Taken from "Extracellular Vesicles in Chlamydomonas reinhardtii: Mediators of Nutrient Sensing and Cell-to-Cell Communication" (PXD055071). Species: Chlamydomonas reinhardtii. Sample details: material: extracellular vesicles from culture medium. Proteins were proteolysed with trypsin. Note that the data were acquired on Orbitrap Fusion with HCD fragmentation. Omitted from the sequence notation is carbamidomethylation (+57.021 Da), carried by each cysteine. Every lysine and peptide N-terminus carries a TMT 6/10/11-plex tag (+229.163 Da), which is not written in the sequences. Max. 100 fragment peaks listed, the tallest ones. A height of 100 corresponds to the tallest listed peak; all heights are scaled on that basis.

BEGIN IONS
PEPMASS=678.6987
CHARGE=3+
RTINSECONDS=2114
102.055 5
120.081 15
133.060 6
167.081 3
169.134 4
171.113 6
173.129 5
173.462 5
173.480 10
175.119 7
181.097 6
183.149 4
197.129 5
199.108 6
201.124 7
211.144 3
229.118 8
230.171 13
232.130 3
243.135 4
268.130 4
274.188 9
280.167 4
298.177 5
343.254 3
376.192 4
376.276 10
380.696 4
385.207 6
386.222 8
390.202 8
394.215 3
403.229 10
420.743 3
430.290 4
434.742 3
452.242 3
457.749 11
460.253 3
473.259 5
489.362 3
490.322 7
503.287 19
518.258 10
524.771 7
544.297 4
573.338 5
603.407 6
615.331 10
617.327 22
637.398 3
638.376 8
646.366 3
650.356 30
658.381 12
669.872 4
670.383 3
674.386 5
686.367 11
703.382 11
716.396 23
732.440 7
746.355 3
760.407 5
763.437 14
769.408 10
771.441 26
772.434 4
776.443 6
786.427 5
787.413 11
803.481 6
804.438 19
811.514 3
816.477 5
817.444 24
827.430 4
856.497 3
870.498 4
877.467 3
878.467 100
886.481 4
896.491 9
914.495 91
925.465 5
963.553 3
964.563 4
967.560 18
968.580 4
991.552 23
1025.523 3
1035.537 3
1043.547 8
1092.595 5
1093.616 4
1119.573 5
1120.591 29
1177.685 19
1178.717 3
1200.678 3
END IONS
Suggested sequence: CIFLDLEPTVVDEVR
Match confidence: confident, 99%
Also possible: none
PTMs: only the fixed ones
Formula: C88[13C]4H149N20[15N]O28S
Precursor error: +1.8 ppm
Matched intensity: 58%
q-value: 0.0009
Precursor neutral mass: 2033.074 Da
Order not shown by the fragments: none
Ions assigned: 175.119 (y1), 274.188 (y2), 403.229 (y3), 518.258 (y4), 617.327 (y5), 716.396 (y6), 817.444 (y7), 914.495 (y8), 457.749 (y8^2), 1043.547 (y9), 390.202 (b1), 503.287 (b2), 650.356 (b3), 763.437 (b4), 878.467 (b5), 991.552 (b6), 1120.591 (b7), 896.491 (y8-H2O), 1025.523 (y9-H2O), 963.553 (a6), 1092.595 (a7), 171.113 (int PT-CO), 173.129 (int TV-CO), 181.097 (int PT-H2O), 199.108 (int PT), 201.124 (int TV), 229.118 (int LD), 243.135 (int LE), 280.167 (int PTV-H2O), 298.177 (int PTV), 102.055 (imm E), 120.081 (imm F), 230.171 (whole tag), 964.563 (a6 iso1)